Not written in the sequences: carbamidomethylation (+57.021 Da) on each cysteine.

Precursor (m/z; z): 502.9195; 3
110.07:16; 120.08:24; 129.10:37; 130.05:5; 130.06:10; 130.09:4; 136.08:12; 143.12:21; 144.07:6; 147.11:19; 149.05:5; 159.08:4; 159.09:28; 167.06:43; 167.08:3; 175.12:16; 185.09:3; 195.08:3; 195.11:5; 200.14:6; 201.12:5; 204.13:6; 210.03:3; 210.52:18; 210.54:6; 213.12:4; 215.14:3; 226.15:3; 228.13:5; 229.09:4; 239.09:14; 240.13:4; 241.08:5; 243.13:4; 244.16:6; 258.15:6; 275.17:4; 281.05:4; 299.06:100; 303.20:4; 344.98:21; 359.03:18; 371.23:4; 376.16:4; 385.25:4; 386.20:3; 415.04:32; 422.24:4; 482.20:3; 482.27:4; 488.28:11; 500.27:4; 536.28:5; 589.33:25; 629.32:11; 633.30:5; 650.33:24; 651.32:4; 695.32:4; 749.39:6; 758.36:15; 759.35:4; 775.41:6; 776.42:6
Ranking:
#1 KELEEEVNNFQK, very high
Modified residues: none; Molecular formula: C65H103N17O24; Theoretical neutral mass: 1505.7362 Da; Mass error: +0.3 ppm; Matched intensity: 26%; Cleavages seen: 10 of 11; Source protein: Septin-11 (SEPTIN11, Q9NVA2); Protein's organism: Homo sapiens; Order taken from the database: K1-E2
Matched peaks:
147.11 y1
275.17 y2
422.24 y3
536.28 y4
650.33 y5
749.39 y6
258.15 b2
371.23 b3
500.27 b4
629.32 b5
758.36 b6
129.10 y1-H2O
130.09 y1-NH3
633.30 y5-NH3
240.13 b2-H2O
482.27 b4-H2O
376.16 int. NNF
120.08 imm(F)

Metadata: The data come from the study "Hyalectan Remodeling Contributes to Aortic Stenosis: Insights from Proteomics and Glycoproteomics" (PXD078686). Source organism: Homo sapiens. Human aortic valve leaflets from heart transplant donors (controls) and from patients with calcific aortic valve disease, the latter split into noncalcified and calcified regions, were profiled by extracellular matrix proteomics to study hyalectan remodelling. This dataset holds the guanidine hydrochloride (core matrisome) extracts. The sample: material: aortic valve leaflet; extract: 4 M guanidine hydrochloride extract (core matrisome), deglycosylated. The peptides result from digestion with trypsin. Fragmentation: HCD; instrument: Q Exactive HF.